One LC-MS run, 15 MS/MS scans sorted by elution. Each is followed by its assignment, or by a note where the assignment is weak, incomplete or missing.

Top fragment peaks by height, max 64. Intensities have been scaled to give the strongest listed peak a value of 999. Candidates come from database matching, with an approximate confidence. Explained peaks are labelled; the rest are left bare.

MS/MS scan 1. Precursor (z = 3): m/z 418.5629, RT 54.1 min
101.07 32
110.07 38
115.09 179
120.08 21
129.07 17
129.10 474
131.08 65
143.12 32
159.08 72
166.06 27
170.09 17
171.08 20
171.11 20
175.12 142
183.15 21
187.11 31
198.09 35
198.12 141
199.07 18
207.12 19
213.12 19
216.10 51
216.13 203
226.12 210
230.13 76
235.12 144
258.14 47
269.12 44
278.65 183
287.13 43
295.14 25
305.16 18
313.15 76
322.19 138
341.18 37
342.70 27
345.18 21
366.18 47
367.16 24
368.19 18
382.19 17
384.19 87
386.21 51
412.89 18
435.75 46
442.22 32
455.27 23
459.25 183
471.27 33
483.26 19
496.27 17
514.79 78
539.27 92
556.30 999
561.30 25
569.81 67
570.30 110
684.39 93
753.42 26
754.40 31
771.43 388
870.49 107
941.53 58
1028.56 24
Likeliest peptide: none found

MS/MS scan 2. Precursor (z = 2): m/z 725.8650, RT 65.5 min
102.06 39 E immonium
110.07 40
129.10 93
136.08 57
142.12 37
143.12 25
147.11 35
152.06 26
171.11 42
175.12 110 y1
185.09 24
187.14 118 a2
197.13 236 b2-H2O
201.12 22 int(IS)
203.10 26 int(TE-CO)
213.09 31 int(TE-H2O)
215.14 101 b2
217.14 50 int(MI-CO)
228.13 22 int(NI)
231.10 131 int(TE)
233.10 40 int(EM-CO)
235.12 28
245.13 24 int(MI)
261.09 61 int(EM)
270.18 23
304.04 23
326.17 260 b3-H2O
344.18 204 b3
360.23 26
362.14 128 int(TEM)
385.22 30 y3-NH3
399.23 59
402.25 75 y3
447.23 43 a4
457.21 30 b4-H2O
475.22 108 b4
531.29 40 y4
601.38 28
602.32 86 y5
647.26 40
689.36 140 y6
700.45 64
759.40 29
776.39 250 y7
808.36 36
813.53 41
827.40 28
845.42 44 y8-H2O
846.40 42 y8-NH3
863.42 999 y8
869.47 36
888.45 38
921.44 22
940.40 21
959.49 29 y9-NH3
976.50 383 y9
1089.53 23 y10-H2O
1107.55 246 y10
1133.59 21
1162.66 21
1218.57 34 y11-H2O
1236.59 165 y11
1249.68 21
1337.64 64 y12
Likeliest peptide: ITEMISSSAENIR
Certainty: 0.99

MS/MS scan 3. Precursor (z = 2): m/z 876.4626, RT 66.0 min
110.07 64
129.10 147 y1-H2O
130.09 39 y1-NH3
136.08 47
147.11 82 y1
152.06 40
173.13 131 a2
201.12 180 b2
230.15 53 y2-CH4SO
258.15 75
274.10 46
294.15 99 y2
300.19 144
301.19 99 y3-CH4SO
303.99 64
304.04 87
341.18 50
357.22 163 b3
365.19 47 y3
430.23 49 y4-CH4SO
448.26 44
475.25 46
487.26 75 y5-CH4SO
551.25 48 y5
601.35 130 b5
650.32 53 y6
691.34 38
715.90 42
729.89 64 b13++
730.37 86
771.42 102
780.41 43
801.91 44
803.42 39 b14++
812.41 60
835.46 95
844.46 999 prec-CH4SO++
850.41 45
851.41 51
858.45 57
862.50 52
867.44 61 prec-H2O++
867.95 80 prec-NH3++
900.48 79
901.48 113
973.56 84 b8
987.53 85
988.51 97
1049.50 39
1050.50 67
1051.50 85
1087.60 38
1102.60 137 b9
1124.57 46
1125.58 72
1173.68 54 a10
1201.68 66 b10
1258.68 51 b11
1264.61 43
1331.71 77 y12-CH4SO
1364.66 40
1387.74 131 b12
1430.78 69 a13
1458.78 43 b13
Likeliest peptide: SLRPFPFKEVGEAM[+15.9949]K
Certainty: 0.99

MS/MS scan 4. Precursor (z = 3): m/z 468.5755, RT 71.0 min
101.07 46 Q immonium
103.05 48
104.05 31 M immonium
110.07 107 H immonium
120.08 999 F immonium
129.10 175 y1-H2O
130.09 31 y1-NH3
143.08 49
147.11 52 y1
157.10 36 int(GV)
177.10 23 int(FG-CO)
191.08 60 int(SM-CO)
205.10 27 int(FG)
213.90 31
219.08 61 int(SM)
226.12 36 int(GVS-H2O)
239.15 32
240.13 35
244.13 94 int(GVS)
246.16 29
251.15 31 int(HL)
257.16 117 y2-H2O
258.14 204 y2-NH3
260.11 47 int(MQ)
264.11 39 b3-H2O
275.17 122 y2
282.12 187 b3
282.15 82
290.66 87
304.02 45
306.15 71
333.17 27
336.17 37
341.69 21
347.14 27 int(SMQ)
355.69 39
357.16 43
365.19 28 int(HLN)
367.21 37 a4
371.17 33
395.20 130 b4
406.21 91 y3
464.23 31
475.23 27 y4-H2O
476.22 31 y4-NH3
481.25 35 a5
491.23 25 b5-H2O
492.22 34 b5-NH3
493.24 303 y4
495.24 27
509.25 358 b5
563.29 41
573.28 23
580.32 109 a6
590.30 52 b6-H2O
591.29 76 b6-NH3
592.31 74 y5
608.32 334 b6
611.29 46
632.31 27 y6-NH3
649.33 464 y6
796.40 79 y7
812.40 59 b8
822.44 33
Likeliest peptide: SGHLNVFGVSMQK
Certainty: 0.99

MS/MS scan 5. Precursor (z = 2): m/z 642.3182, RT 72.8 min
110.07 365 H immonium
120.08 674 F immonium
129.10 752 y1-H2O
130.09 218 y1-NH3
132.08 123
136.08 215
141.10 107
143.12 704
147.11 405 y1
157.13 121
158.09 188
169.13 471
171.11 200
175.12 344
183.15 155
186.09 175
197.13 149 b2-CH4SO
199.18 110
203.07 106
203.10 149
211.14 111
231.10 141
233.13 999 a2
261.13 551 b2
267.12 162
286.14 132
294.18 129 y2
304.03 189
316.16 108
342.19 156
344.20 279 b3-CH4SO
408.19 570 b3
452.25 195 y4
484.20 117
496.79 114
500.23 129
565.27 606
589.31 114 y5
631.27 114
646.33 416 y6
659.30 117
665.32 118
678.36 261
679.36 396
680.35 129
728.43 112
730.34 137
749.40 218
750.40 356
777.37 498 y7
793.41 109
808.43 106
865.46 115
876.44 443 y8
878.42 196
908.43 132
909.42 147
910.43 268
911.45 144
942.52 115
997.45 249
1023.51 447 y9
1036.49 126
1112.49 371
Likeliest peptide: M[+15.9949]LFVMGHSAFK
Certainty: 0.99
Another precursor seems to contribute: GIDSC[+57.0215]AIGGFER/2 at m/z 641.30, with 171.11 -> b2, 175.12 -> y1, 286.14 -> b3, 565.27 -> y5, 678.36 -> y6, 749.40 -> y7, 909.42 -> y8

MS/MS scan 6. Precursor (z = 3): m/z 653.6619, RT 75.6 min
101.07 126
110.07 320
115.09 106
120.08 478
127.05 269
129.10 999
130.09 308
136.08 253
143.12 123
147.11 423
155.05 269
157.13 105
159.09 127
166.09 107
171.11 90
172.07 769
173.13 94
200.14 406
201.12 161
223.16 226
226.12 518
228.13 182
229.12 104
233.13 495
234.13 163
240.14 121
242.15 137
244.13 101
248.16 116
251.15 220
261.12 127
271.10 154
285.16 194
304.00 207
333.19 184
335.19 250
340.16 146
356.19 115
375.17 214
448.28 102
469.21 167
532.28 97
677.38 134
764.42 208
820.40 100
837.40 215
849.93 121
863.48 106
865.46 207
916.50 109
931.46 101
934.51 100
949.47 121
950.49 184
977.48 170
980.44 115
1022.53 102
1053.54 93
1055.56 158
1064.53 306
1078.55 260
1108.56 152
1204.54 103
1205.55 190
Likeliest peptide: unidentified

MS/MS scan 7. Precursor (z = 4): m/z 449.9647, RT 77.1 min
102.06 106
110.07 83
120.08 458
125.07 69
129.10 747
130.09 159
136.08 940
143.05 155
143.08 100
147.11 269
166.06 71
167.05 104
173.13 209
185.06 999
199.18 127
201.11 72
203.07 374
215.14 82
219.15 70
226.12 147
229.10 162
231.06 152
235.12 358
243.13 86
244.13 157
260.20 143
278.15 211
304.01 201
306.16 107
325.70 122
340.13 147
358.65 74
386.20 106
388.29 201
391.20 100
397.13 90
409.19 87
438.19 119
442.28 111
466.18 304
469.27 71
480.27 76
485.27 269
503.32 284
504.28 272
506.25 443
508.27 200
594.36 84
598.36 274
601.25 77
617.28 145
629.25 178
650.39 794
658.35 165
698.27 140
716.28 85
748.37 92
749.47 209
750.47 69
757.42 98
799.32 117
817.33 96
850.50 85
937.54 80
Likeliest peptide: unidentified

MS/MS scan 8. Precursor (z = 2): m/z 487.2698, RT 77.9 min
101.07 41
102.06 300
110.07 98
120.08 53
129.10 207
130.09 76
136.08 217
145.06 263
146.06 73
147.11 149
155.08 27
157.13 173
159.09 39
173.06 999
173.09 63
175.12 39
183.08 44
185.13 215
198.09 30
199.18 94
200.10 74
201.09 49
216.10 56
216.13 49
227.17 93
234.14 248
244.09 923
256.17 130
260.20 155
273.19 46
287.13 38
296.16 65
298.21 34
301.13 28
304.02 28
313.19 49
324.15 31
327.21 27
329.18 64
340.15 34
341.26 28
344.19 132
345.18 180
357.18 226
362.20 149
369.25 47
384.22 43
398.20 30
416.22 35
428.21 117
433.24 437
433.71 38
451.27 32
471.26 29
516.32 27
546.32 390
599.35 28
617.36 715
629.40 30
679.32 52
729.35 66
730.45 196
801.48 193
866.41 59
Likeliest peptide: unknown

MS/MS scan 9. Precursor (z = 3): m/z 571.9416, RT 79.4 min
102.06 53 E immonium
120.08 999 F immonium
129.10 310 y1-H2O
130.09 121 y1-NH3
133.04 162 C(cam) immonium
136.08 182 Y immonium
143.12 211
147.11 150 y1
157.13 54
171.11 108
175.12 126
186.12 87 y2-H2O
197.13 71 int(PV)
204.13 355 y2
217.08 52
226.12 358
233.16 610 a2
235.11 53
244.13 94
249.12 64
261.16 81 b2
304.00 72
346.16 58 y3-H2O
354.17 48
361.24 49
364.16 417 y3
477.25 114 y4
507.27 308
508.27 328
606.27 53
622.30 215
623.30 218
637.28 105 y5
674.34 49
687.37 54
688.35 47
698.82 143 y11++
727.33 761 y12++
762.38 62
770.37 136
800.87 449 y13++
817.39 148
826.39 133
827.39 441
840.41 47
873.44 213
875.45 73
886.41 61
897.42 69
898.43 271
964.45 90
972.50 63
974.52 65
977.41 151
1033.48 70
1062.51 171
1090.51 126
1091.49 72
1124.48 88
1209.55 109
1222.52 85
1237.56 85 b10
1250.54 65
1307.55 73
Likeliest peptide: IFGPVRDYEC[+57.0215]LC[+57.0215]GK
Certainty: 0.99

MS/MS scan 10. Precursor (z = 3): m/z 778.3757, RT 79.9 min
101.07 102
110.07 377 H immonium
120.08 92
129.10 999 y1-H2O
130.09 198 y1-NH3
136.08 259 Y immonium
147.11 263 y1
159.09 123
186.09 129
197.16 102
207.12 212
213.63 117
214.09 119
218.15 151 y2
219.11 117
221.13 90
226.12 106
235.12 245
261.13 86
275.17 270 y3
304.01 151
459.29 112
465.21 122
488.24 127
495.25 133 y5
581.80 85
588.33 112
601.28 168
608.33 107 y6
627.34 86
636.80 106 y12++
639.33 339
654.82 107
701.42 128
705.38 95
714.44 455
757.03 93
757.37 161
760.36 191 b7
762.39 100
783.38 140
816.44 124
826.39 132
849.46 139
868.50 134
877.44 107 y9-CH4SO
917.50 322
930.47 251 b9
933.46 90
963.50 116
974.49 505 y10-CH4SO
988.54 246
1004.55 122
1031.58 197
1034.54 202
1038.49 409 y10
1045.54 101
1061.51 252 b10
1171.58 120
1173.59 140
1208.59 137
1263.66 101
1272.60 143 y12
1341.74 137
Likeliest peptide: KLC[+57.0215]DSGVIGMPHPDAM[+15.9949]IGYGAK
Certainty: 0.90
Another precursor seems to contribute: IM[+15.9949]IHQPLGGAQGQATDIEIQAK/3 at m/z 779.07, with 261.13 -> b2, 459.29 -> y4, 588.33 -> y5, 639.33 -> b5, 701.42 -> y6, 849.46 -> b7, 963.50 -> b9, 1034.54 -> b10

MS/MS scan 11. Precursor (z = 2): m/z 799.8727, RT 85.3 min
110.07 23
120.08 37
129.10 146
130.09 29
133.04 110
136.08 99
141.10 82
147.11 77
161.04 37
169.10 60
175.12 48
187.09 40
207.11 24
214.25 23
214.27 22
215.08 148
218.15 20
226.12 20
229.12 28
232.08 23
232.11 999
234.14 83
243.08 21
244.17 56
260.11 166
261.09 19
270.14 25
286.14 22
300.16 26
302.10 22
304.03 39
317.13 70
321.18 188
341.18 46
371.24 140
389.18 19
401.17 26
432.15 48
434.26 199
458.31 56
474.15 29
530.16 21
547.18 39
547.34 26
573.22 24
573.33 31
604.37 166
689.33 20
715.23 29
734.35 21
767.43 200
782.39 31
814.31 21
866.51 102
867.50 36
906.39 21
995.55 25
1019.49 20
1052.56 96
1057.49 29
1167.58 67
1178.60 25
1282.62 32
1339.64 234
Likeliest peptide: unassigned

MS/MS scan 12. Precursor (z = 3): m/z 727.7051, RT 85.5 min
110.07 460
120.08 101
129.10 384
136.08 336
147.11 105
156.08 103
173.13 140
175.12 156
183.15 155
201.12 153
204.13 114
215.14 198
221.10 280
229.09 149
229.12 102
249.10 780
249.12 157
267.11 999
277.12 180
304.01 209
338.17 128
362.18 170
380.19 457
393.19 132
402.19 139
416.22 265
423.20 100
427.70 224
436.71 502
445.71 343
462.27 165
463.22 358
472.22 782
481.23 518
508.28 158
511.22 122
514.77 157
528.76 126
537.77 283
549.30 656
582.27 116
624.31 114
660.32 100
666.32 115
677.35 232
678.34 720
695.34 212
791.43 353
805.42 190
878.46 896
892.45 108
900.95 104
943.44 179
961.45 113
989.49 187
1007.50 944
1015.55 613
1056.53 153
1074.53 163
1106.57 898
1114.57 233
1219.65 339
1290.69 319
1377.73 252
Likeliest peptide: unidentified

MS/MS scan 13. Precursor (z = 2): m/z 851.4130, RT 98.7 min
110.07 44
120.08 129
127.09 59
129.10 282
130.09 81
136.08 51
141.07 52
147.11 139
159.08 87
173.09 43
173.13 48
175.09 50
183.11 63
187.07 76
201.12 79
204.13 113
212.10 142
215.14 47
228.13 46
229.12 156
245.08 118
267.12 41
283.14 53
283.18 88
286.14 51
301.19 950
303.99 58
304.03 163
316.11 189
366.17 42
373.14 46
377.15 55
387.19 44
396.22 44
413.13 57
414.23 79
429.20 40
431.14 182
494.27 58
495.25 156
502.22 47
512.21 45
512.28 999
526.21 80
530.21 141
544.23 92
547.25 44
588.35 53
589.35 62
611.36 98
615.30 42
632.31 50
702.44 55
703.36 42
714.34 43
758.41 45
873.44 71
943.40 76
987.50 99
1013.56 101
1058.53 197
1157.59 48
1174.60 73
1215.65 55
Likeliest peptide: no reliable match

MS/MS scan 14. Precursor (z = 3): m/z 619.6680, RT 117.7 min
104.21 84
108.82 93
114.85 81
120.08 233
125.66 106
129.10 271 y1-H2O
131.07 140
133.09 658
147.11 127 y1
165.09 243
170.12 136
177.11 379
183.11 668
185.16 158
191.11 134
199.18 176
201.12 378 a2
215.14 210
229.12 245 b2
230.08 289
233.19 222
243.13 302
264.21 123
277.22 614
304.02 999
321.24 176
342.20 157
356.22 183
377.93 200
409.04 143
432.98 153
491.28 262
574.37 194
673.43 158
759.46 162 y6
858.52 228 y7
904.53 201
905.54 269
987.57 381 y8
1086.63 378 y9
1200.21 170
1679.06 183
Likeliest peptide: EVDNAEIVEVLKELEK
Certainty: 0.90

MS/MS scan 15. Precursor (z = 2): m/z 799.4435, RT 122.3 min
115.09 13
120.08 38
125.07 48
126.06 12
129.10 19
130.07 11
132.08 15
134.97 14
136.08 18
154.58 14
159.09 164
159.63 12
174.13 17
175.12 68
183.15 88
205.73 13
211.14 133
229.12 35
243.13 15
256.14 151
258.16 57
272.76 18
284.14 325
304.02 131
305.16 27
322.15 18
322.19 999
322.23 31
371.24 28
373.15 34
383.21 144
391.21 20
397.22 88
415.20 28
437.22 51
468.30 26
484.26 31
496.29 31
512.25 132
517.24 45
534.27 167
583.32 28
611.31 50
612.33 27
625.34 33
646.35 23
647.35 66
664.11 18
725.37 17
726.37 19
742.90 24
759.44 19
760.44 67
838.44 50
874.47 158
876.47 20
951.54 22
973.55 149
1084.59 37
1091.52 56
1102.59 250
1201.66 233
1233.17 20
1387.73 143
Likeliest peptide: unassigned

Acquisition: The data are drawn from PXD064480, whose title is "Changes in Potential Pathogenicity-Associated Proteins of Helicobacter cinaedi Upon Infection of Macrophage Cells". The sample under study is from Helicobacter cinaedi CCUG 18818 = ATCC BAA-847. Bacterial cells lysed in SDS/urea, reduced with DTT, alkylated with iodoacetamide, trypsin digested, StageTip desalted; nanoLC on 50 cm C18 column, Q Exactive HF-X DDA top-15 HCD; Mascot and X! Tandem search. Sample conditions: strain: ATCC BAA-847. The digesting enzyme was trypsin.